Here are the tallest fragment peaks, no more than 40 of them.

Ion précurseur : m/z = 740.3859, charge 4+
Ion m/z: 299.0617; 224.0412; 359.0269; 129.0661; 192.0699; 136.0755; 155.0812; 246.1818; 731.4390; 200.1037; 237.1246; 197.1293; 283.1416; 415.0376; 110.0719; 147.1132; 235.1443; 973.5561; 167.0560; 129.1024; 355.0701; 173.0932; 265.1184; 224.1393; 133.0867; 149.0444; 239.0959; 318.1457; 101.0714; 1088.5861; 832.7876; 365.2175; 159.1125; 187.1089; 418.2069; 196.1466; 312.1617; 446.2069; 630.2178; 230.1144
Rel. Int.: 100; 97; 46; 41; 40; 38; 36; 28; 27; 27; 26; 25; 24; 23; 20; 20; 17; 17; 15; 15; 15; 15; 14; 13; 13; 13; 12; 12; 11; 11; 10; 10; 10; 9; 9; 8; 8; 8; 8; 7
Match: AGATYVSPFLGRLDDIGHN(+0.98)GLDLISEVK (confidence 60%)
Observed mass: 2957.514 Da
Fragment annotation: 101.0714 is a_2, 110.0719 is imm. H, 129.0661 is b_2, 129.1024 is y_1-H2O, 136.0755 is imm. Y, 147.1132 is y_1, 200.1037 is b_3, 230.1144 is int GAT, 246.1818 is y_2, 283.1416 is b_4-H2O, 446.2069 is b_5-H2O, 973.5561 is y_9, 1088.5861 is y_10

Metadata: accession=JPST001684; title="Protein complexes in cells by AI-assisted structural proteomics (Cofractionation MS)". Sample species: Bacillus subtilis subsp. subtilis str. 168. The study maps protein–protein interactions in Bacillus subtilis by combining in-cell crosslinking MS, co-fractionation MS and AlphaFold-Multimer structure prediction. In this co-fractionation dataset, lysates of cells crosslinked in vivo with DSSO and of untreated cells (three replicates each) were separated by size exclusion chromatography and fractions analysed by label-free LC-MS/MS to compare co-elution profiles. Conditions of this sample: strain: 168. Cleaved with trypsin. Acquisition was done on Q Exactive.